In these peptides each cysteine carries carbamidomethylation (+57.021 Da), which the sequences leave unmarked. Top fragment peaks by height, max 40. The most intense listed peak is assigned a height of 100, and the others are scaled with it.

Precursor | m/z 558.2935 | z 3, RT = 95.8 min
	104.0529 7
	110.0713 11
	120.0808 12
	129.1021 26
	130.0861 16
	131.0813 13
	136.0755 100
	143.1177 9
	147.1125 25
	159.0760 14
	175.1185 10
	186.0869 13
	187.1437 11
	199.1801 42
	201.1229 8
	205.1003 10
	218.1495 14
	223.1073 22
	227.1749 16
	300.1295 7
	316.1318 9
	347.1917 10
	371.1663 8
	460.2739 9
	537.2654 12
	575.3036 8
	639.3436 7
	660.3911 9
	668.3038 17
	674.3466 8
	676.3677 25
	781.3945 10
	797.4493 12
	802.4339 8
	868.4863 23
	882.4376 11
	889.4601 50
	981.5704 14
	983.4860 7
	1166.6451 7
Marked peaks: 110.0713 Imm-H; 129.1021 y1-H2O; 130.0861 y1-NH3; 131.0813 a2; 136.0755 Imm-Y; 147.1125 y1; 159.0760 b2; 186.0869 int. GQ; 201.1229 y2-NH3; 218.1495 y2; 300.1295 int. GQN; 371.1663 int. GQNA; 639.3436 y12-NH3++; 660.3911 y6; 676.3677 y13++; 797.4493 y7; 868.4863 y8; 981.5704 y9; 1166.6451 y11
Candidates, best first: {"ASYGQNALAHTLEVAK": 0.98}
Modifications: none; Elemental formula: C73H117N21O24; Precursor error: +0.4 ppm; Bonds covered: 9 of 15; Neutral mass: 1671.859 Da; Residues whose order the peaks leave open: A1-S2, G4-Q5, N6-A7, T11-V14

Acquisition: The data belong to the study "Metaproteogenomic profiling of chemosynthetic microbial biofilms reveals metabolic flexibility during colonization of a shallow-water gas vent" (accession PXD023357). Sample conditions: organism: microbial mat metagenome (Epsilon- and Gammaproteobacteria); material: filamentous microbial biofilm; setting: shallow-water marine gas vent, about 3 m depth; extract: total protein, Laemmli buffer and urea, in-gel trypsin digest; method: label-free nanoLC-MS/MS, C18, Q Exactive HF, data-dependent acquisition. Proteins were cut into peptides with trypsin.